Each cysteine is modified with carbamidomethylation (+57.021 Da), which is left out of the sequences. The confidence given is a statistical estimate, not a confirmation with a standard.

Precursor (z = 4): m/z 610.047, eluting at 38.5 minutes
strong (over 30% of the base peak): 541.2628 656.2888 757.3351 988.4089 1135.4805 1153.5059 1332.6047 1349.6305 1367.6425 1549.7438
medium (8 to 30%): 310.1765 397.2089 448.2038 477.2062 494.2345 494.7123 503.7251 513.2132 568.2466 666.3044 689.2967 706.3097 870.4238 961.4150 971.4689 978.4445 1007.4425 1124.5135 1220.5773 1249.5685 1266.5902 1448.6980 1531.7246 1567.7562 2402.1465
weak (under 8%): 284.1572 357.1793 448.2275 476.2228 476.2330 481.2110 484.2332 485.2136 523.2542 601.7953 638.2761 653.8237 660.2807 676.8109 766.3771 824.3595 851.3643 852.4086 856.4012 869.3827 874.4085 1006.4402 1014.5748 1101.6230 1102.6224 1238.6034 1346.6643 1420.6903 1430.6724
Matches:
1. QDIHPDYHFITVTLTDGSSYK, confident
Modified residues: none; Calculated monoisotopic mass: 2436.1598 Da; Backbone bonds with an ion: 15 of 20; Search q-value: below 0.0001; Source protein: Large ribosomal subunit protein bL31 (rpmE, B8H4M5); Position in protein: 3-23; Measured neutral mass: 2436.159 Da
Peak identities: 310.1765 y2; 397.2089 y3; 541.2628 y5; 656.2888 y6; 757.3351 y7; 870.4238 y8; 971.4689 y9; 357.1793 b3; 494.2345 b4; 706.3097 b6; 869.3827 b7; 1006.4402 b8; 503.7251 b8++; 1153.5059 b9; 1266.5902 b10; 1367.6425 b11; 1567.7562 b13; 523.2542 b13+++; 638.2761 y6-H2O; 852.4086 y8-H2O; 476.2228 b4-H2O; 477.2062 b4-NH3; 689.2967 b6-NH3; 851.3643 b7-H2O; 494.7123 b8-H2O++; 568.2466 b9-H2O++; 1249.5685 b10-NH3; 1349.6305 b11-H2O; 1448.6980 b12-H2O; 1549.7438 b13-H2O; 978.4445 a8; 1238.6034 a10; 513.2132 internal-HPDY; 660.2807 internal-PDYHF

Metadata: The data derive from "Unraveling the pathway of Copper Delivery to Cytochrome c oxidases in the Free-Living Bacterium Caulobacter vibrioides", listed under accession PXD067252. Source organism: Caulobacter vibrioides NA1000. Sample conditions: strain: NA1000; material: whole cells. Protein digestion was performed with trypsin. The experiment used timsTOF Pro as its mass spectrometer.